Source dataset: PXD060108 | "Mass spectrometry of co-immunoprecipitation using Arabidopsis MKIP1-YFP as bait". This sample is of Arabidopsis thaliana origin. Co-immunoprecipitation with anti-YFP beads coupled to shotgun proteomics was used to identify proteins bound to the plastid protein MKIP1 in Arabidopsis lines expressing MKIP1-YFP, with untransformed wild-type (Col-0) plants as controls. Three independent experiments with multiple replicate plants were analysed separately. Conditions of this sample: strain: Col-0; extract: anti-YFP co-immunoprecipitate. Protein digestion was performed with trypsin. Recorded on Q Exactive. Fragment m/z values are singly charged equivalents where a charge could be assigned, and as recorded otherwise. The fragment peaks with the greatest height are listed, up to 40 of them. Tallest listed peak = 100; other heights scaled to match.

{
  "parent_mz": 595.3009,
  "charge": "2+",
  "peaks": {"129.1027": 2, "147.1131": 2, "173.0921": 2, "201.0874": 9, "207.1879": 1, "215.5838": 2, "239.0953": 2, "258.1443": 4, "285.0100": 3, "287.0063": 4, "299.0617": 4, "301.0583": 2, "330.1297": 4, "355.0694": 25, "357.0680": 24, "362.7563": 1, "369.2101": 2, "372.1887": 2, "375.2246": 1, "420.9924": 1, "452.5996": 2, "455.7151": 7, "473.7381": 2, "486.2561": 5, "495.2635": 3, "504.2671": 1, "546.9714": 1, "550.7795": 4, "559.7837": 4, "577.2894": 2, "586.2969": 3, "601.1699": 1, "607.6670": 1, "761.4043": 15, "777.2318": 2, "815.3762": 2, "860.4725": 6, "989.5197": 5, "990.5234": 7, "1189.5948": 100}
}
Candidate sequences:
1. AEEVKEEVEK | 0.99
Formula: C50H84N12O21; Theoretical neutral mass: 1188.5874 Da; Matched intensity: 64%
Fragment assignments: prec (1189.59), y6 (761.40), b2 (201.09), y7 (860.47), y4-H2O (486.26), y8 (989.52), b3 (330.13), y9-H2O^2 (550.78), y9^2 (559.78), y2-H2O (258.14), prec-H2O^2 (586.30), y8^2 (495.26), a2 (173.09), b7 (815.38), y1-H2O (129.10), y1 (147.11), y4 (504.27), y3 (375.22)